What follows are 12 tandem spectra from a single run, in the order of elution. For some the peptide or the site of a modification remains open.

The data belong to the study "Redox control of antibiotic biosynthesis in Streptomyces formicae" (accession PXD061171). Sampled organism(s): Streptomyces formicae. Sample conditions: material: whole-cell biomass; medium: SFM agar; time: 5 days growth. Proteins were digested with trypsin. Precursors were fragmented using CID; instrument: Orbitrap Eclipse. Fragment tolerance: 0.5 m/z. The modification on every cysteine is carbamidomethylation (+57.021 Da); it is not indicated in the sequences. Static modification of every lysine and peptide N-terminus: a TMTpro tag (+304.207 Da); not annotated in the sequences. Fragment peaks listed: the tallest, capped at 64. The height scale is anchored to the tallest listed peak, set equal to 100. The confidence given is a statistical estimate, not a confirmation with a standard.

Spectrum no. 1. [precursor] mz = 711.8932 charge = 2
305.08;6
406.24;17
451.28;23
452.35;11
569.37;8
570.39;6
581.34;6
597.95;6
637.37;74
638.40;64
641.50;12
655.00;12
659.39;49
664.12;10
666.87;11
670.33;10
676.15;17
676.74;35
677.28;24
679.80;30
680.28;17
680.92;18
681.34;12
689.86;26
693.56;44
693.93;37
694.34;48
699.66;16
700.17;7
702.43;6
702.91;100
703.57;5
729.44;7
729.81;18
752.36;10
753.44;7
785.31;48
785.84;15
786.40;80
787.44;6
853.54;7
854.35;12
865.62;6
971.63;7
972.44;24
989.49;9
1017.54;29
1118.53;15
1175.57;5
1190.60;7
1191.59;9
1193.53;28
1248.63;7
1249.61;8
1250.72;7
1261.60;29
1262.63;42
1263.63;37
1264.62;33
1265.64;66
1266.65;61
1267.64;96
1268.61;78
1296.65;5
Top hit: TYTDGEK isolated at M+1
Estimated confidence: weak, 50%
Neutral mass: 1421.772 Da (M+1 peak)
Fragment ions:
m/z 637.37: y3
m/z 785.31: b4
m/z 451.28: y1
m/z 406.24: b1
m/z 670.33: b3
m/z 752.36: y4
m/z 569.37: b2
m/z 971.63: b6
m/z 853.54: y5
m/z 702.43: parent-H2O++

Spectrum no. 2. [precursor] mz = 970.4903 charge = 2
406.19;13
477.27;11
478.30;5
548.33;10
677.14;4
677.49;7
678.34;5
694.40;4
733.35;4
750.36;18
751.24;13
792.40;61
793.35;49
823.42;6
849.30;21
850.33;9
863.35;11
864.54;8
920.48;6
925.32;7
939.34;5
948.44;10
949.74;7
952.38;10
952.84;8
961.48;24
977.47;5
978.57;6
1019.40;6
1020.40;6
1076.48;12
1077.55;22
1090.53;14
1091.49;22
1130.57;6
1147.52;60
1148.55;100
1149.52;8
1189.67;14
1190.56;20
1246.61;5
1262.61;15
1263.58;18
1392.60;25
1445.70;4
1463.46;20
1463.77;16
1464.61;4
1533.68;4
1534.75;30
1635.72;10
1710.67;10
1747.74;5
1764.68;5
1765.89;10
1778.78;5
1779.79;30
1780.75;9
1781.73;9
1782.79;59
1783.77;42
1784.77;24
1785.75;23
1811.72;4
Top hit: TAAEDAGGIVGSENTSR isolated at M+1
Estimated confidence: moderate, 70%
Could also be: TAAEDAGGIVGSEN(+0.98)TSR (very weak, 25%)
Neutral mass: 1938.966 Da (M+1 peak)
Fragment ions (best match):
m/z 792.40: b5
m/z 1147.52: y12
m/z 849.30: y8
m/z 750.36: y7
m/z 1262.61: y13
m/z 1090.53: b9
m/z 1189.67: b10
m/z 406.19: b1
m/z 1076.48: y11
m/z 477.27: y4 or b2
m/z 863.35: b6
m/z 548.33: b3
m/z 850.33: y8 isotope
m/z 677.49: b4
m/z 1130.57: y12-NH3
m/z 1019.40: y10
m/z 920.48: b7
m/z 1747.74: b16-NH3
m/z 977.47: b8
m/z 1246.61: b11
m/z 1533.68: y16
m/z 733.35: y7-NH3

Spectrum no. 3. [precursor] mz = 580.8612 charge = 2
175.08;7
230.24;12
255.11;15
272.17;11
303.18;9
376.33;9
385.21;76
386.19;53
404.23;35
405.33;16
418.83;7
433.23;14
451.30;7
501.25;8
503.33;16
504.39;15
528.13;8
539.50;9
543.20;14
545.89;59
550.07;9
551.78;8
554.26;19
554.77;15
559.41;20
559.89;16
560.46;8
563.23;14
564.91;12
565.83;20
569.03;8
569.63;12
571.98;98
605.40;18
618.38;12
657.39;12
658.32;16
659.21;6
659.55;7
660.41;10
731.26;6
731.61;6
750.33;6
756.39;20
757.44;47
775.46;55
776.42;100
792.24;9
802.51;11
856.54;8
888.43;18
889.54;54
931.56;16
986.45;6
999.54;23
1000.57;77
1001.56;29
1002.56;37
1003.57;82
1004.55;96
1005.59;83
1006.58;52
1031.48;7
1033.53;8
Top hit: VVGVAASPR isolated at M+1
Estimated confidence: moderate, 65%
Neutral mass: 1159.708 Da (M+1 peak)
Fragment ions:
m/z 404.23: b1
m/z 756.39: y8
m/z 888.43: b7
m/z 503.33: b2
m/z 255.11: y2-NH3
m/z 657.39: y7
m/z 272.17: y2
m/z 376.33: a1
m/z 501.25: y5
m/z 175.08: y1

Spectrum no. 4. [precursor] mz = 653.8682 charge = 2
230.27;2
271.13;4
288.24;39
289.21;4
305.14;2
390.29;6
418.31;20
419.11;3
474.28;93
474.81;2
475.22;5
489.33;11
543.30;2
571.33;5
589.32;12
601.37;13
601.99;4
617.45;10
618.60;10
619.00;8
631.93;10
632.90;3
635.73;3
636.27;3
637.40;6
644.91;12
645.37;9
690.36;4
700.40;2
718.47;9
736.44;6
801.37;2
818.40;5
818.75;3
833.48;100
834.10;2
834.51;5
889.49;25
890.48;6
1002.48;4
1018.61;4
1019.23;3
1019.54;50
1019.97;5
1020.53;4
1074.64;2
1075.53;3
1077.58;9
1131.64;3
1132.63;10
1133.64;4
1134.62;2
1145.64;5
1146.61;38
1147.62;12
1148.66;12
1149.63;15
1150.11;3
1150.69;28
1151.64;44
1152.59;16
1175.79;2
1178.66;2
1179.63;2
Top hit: LAQTN(+0.98)GELR
Estimated confidence: very strong, 99%
Modifications: deamidation on N5
Explained intensity: 57%
Backbone bonds with an ion: 8 of 8
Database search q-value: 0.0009
Neutral mass: 1305.722 Da
Fragment ions:
m/z 833.48: b5
m/z 474.28: y4
m/z 1019.54: b7
m/z 288.24: y2
m/z 889.49: y8
m/z 418.31: b1
m/z 644.91: parent-H2O++
m/z 589.32: y5
m/z 489.33: b2
m/z 1132.63: b8
m/z 617.45: b3
m/z 718.47: b4
m/z 890.48: b6
m/z 390.29: a1
m/z 571.33: y5-H2O
m/z 818.40: y7
m/z 271.13: y2-NH3
m/z 1002.48: b7-NH3
m/z 1133.64: b8 isotope
m/z 690.36: y6
m/z 700.40: b4-H2O
m/z 801.37: y7-NH3

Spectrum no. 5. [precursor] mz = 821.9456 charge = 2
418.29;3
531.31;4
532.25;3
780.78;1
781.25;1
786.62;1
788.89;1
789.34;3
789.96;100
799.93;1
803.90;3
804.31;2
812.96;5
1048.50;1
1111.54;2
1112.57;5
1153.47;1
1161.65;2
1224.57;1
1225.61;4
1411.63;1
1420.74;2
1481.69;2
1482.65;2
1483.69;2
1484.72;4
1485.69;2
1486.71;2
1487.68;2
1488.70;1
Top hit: unassigned
Neutral mass: 1641.877 Da

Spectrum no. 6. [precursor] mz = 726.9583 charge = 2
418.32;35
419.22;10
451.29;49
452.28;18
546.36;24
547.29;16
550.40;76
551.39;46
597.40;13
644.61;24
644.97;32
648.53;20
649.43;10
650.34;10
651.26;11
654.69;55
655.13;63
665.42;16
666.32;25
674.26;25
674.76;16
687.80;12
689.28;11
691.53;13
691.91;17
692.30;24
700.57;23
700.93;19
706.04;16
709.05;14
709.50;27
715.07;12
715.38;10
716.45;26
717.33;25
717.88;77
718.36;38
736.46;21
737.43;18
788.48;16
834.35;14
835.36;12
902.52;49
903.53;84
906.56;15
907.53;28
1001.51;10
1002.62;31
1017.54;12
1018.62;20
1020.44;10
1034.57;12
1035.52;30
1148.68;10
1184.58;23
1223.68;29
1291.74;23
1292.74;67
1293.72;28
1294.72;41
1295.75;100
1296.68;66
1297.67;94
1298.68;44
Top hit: LQGIADVK isolated at M+1
Estimated confidence: very strong, 99%
Modifications: only the fixed ones
Explained intensity: 20%
Backbone bonds with an ion: 6 of 7
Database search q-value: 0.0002
Neutral mass: 1451.902 Da (M+1 peak)
Fragment ions:
m/z 550.40: y2
m/z 902.52: b6
m/z 451.29: y1
m/z 418.32: b1
m/z 716.45: b4
m/z 546.36: b2
m/z 736.46: y4
m/z 452.28: y1 isotope
m/z 665.42: y3
m/z 906.56: y6
m/z 1034.57: y7
m/z 1017.54: y7-NH3
m/z 1001.51: b7
m/z 419.22: b1 isotope

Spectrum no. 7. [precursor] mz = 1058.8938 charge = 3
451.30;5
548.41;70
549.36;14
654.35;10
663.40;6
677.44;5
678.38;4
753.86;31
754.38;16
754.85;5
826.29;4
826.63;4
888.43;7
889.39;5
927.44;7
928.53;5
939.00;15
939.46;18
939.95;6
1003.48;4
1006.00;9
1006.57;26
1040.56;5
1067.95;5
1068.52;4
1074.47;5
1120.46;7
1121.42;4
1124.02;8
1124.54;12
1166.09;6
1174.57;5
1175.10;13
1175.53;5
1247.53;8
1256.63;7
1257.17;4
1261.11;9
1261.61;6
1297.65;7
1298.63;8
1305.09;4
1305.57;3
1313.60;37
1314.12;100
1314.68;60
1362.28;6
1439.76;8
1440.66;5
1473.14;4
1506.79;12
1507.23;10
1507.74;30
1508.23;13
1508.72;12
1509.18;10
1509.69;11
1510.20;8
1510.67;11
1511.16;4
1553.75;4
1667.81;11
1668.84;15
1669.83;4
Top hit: FSDYAWKPSADQELTYDPK isolated at M+1
Estimated confidence: moderate, 70%
Could also be: FSDYAWKPSADQ(+0.98)ELTYDPK (very weak, 30%)
Neutral mass: 3173.660 Da (M+1 peak)
Fragment ions (best match):
m/z 1314.12: b17++
m/z 548.41: y2
m/z 753.86: b7++
m/z 939.46: b11++
m/z 549.36: y2 isotope
m/z 1175.10: b15++
m/z 1506.79: b7
m/z 1124.54: b14++
m/z 1667.81: y12
m/z 654.35: b3
m/z 1261.11: y16++
m/z 927.44: y5
m/z 888.43: b5
m/z 1297.65: y8
m/z 663.40: y3
m/z 1074.47: b6
m/z 1040.56: y6
m/z 928.53: y5 isotope
m/z 451.30: y1
m/z 1553.75: y11-NH3

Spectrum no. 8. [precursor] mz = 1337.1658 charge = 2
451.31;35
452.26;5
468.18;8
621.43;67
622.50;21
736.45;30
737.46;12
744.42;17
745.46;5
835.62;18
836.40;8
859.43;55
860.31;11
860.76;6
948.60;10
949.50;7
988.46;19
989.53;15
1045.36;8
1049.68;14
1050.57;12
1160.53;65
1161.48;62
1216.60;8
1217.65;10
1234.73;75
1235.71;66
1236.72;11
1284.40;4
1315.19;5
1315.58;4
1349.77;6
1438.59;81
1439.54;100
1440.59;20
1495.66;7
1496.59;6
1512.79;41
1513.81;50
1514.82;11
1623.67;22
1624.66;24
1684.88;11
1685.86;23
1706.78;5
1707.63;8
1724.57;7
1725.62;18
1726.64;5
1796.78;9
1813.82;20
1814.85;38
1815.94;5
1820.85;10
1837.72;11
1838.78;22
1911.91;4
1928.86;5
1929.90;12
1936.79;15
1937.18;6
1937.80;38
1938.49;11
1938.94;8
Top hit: YFEDEGDYDGQTLVDGIK isolated at M+1
Estimated confidence: very strong, 99%
Modifications: only the fixed ones
Explained intensity: 64%
Backbone bonds with an ion: 15 of 17
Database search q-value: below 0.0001
Neutral mass: 2672.317 Da (M+1 peak)
Fragment ions:
m/z 1438.59: b9
m/z 1234.73: y9
m/z 621.43: y3
m/z 1235.71: y9 isotope
m/z 1160.53: b7
m/z 859.43: b4
m/z 1512.79: y11
m/z 451.31: y1
m/z 736.45: y4
m/z 1624.66: b11 isotope
m/z 1623.67: b11
m/z 622.50: y3 isotope
m/z 1813.82: y14
m/z 988.46: b5
m/z 835.62: y5
m/z 744.42: b3
m/z 1936.79: b14
m/z 989.53: b5 isotope
m/z 1049.68: y7
m/z 737.46: y4 isotope
m/z 1050.57: y7 isotope
m/z 1684.88: y13
m/z 1837.72: b13
m/z 860.31: b4 isotope
m/z 948.60: y6
m/z 1820.85: b13-NH3
m/z 1217.65: y9-NH3
m/z 1045.36: b6
m/z 468.18: b1
m/z 1707.63: b12-NH3
m/z 1724.57: b12
m/z 949.50: y6 isotope
m/z 1495.66: b10
m/z 1349.77: y10
m/z 1496.59: b10 isotope
m/z 1928.86: y15
m/z 745.46: b3 isotope
m/z 452.26: y1 isotope
m/z 1706.78: b12-H2O
m/z 1911.91: y15-NH3

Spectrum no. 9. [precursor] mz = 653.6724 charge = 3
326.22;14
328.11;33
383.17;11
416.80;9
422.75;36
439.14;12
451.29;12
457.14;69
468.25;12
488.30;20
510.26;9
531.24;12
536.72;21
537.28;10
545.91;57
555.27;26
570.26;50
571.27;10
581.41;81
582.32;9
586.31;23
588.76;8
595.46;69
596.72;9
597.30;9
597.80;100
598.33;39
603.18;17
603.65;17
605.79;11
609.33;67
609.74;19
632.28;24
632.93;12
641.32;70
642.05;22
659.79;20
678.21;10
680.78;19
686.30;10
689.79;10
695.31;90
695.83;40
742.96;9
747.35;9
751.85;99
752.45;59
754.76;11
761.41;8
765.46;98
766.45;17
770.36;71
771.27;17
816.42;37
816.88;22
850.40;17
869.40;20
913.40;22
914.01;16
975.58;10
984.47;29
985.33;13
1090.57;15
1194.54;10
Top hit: YLPSPLDVEAIEGHD
Estimated confidence: very strong, 99%
Modifications: only the fixed ones
Explained intensity: 63%
Backbone bonds with an ion: 10 of 14
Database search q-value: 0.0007
Neutral mass: 1957.995 Da
Fragment ions:
m/z 597.80: y11++
m/z 751.85: b11++
m/z 765.46: b4
m/z 695.31: b10++
m/z 581.41: b2
m/z 770.36: y7
m/z 641.32: y6
m/z 457.14: y4
m/z 595.46: b8++
m/z 545.91: b7++
m/z 570.26: y5
m/z 816.42: b12++
m/z 328.11: y3
m/z 984.47: y9
m/z 586.31: b8-H2O++
m/z 659.79: b9++
m/z 869.40: y8
m/z 771.27: y7 isotope
m/z 766.45: b4 isotope
m/z 1090.57: b7
m/z 985.33: y9 isotope
m/z 468.25: b1
m/z 439.14: y4-H2O
m/z 571.27: y5 isotope
m/z 1194.54: y11
m/z 975.58: b6
m/z 689.79: y13++
m/z 582.32: b2 isotope
m/z 742.96: b11-H2O++

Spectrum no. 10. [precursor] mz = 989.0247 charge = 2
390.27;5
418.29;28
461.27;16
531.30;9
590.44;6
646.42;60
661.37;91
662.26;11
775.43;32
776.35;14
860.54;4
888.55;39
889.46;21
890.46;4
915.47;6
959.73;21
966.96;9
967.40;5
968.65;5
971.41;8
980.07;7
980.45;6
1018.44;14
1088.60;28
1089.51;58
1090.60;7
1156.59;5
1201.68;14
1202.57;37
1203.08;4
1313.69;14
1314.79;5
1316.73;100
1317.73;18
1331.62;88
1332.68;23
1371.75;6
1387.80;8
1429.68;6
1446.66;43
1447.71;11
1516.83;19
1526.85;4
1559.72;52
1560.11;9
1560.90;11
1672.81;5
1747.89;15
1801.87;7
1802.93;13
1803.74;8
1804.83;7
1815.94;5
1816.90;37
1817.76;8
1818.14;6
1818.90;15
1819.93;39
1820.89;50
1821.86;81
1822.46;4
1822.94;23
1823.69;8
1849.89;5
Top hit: LLDEIAELDAENATR
Estimated confidence: very strong, 99%
Modifications: only the fixed ones
Explained intensity: 70%
Backbone bonds with an ion: 12 of 14
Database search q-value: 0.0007
Neutral mass: 1976.035 Da
Fragment ions:
m/z 1316.73: b9
m/z 661.37: y6
m/z 1331.62: y12
m/z 646.42: b3
m/z 1089.51: y10
m/z 1559.72: y14
m/z 1446.66: y13
m/z 888.55: b5
m/z 1202.57: y11
m/z 775.43: b4
m/z 418.29: b1
m/z 1088.60: b7
m/z 1332.68: y12 isotope
m/z 889.46: y8
m/z 959.73: b6
m/z 1516.83: b11
m/z 1317.73: b9 isotope
m/z 461.27: y4
m/z 776.35: y7
m/z 1201.68: b8
m/z 1018.44: y9
m/z 1313.69: y12-H2O
m/z 1802.93: b14
m/z 1447.71: y13 isotope
m/z 662.26: y6 isotope
m/z 531.30: b2
m/z 1387.80: b10
m/z 1803.74: b14 isotope
m/z 980.07: parent-H2O++
m/z 1090.60: y10 isotope
m/z 590.44: y5
m/z 1429.68: y13-NH3
m/z 390.27: a1
m/z 1314.79: y12-H2O isotope
m/z 890.46: y8 isotope
m/z 860.54: a5

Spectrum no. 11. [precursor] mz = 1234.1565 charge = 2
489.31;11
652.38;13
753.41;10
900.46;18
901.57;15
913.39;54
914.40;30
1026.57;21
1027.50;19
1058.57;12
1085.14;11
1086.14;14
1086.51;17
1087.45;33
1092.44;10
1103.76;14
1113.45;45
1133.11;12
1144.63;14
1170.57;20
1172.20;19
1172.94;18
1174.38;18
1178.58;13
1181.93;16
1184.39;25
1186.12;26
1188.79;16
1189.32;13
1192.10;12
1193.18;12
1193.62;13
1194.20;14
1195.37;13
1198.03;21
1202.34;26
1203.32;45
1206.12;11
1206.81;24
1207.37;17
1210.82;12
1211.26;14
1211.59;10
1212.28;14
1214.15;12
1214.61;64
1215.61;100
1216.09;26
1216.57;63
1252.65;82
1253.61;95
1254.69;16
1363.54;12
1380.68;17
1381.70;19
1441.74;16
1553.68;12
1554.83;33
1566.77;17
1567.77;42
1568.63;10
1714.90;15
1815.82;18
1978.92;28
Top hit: AIYTFWQ(+0.98)PELPGNEVELR
Estimated confidence: moderate, 70%
Could also be: AIYTFWQPELPGNEVELR isolated at M+1 (very weak, 15%)
Neutral mass: 2466.298 Da
Fragment ions (best match):
m/z 1215.61: b7
m/z 1252.65: y11
m/z 913.39: y8
m/z 1567.77: y13
m/z 1554.83: b10
m/z 914.40: y8 isotope
m/z 1978.92: y16
m/z 1026.57: y9
m/z 1381.70: y12
m/z 1815.82: y15
m/z 900.46: b5
m/z 1086.51: b6
m/z 1441.74: b9
m/z 1714.90: y14
m/z 652.38: b3
m/z 1058.57: a6
m/z 489.31: b2
m/z 753.41: b4
m/z 1568.63: y13 isotope

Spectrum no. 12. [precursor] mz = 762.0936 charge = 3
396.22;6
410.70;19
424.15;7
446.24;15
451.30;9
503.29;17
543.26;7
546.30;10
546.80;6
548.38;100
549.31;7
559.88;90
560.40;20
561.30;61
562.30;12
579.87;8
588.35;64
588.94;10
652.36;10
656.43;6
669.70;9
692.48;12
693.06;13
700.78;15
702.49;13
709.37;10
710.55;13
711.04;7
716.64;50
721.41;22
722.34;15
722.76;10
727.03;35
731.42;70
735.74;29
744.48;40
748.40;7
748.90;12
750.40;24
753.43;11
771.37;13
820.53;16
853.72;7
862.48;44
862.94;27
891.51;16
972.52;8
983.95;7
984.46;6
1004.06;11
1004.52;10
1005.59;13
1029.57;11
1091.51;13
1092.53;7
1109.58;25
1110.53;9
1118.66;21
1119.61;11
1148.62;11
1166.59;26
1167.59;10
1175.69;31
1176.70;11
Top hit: YGPVVANLGPQLPLPWSAT
Estimated confidence: strong, 90%
Modifications: only the fixed ones
Explained intensity: 45%
Backbone bonds with an ion: 9 of 18
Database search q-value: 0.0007
Neutral mass: 2283.259 Da
Fragment ions:
m/z 559.88: b8++
m/z 588.35: b9++
m/z 561.30: y5
m/z 862.48: b14++
m/z 1175.69: b9
m/z 1166.59: y11
m/z 1109.58: y10
m/z 721.41: b4
m/z 1118.66: b8
m/z 891.51: b6
m/z 820.53: b5
m/z 446.24: y4-H2O or b6++
m/z 1005.59: b7
m/z 771.37: y7
m/z 562.30: y5 isotope
m/z 1176.70: b9 isotope
m/z 1004.06: b16++
m/z 753.43: y7-H2O
m/z 1119.61: b8 isotope
m/z 1148.62: y11-H2O
m/z 1167.59: y11 isotope
m/z 1110.53: y10 isotope
m/z 543.26: y5-H2O
m/z 748.40: b12-H2O++
m/z 853.72: b14-H2O++
m/z 656.43: y6-H2O